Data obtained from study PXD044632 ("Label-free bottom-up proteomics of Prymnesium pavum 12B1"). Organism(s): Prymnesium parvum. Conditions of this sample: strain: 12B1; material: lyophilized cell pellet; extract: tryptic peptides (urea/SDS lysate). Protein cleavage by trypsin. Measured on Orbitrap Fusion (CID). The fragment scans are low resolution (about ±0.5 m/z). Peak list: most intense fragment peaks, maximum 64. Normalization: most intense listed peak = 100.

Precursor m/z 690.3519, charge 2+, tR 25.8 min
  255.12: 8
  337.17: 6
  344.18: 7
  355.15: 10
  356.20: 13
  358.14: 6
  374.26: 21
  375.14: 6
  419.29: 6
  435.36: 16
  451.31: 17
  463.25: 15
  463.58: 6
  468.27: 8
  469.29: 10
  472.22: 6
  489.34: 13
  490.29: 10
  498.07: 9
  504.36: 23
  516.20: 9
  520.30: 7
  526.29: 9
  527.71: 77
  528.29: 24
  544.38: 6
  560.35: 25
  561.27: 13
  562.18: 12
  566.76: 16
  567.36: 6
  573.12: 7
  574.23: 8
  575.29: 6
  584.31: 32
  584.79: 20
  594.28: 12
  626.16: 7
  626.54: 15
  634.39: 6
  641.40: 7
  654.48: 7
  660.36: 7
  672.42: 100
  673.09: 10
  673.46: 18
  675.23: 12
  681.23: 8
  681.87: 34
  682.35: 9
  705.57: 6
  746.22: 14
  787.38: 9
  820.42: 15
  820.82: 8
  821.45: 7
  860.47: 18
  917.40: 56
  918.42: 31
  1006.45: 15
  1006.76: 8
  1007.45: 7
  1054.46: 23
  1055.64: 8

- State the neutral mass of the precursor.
  In daltons, 1378.689, from (m/z − 1.00728) × 2.

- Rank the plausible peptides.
  #1 VLLHGNADADQAR (0.99)

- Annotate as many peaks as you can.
  374.26 [y_3], 489.34 [y_4], 560.35 [y_5], 675.23 [y_6], 746.22 [y_7], 860.47 [y_8], 917.40 [y_9], 1054.46 [y_10], 527.71 [y_10(2+)], 584.31 [y_11(2+)], 463.25 [b_4], 520.30 [b_5], 634.39 [b_6], 705.57 [b_7], 820.42 [b_8], 1006.45 [b_10], 356.20 [y_3-H2O], 472.22 [y_4-NH3], 435.36 [a_4], 375.14 [y_3 M+1], 918.42 [y_9 M+1], 1055.64 [y_10 M+1]

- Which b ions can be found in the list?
  b4, b5, b6, b7, b8 and b10.